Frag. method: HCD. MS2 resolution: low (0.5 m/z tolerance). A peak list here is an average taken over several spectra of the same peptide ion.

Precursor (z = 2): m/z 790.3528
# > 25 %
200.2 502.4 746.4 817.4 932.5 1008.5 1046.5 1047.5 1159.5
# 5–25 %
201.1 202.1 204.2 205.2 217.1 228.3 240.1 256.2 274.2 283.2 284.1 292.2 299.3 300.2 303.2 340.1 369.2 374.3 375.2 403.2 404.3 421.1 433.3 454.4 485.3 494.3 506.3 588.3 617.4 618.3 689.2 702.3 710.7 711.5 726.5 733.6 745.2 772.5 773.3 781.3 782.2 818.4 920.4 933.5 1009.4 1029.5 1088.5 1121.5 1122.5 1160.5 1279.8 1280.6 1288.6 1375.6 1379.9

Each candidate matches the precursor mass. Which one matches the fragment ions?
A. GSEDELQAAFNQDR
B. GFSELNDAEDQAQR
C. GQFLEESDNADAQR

It is B, GFSELNDAEDQAQR.

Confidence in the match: 0.99
What each peak is: 205.2: b2 | 274.2: b3-H2O | 292.2: b3 | 303.2: y2 | 374.3: y3 | 403.2: b4-H2O | 502.4: y4 | 506.3: a5 | 617.4: y5 | 618.3: y5 isotope | 746.4: y6 | 781.3: parent-H2O 2+ | 817.4: y7 | 818.4: y7 isotope | 932.5: y8 | 933.5: y8 isotope | 1029.5: y9-NH3 | 1046.5: y9 | 1047.5: y9 isotope | 1159.5: y10 | 1160.5: y10 isotope | 1288.6: y11 | 1375.6: y12